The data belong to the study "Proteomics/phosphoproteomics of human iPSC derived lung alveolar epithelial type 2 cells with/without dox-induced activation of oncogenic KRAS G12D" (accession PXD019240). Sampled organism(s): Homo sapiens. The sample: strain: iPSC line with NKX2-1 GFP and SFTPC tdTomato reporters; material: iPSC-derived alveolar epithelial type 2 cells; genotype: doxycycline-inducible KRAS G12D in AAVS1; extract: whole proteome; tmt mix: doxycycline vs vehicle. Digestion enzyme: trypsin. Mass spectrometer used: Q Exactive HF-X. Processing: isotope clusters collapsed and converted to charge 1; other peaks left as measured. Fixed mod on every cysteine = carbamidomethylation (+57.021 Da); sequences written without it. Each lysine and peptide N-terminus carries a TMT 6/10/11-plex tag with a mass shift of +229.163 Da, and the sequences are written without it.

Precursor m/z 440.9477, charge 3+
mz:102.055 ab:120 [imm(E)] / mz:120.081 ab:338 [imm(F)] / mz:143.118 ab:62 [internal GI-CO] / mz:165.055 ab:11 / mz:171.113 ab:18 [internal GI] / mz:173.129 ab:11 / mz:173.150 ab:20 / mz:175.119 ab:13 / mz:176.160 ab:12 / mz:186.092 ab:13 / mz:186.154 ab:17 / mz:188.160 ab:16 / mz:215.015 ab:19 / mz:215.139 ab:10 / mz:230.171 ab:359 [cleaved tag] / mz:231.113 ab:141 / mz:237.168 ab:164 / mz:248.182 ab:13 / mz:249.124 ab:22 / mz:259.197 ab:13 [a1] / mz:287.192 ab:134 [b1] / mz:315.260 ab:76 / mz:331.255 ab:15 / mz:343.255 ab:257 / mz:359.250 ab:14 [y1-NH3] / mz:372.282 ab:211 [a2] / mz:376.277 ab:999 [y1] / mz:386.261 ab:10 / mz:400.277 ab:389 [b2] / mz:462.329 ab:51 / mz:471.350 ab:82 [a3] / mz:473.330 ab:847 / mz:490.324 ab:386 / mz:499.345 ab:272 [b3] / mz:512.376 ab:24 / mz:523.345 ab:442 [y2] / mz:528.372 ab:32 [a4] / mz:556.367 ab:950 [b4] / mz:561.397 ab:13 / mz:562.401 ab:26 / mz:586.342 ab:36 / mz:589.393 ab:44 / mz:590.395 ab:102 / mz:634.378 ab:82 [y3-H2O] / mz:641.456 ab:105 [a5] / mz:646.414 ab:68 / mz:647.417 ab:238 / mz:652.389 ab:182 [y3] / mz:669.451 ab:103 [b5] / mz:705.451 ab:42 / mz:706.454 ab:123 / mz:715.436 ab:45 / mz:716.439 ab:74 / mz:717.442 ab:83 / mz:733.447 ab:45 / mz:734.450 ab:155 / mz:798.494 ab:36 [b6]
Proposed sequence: GLVGIEFK, 99%
Modifications: only the fixed ones
Elemental formula: C57[13C]8H107N11[15N]2O15
Mass error: -0.5 ppm
Explained intensity: 60%
Cleavages seen: 7 of 7
Source protein: Desmoplakin (DSP, P15924)
Position in protein: 2319-2326
Organism: Homo sapiens
Observed mass: 1319.821 Da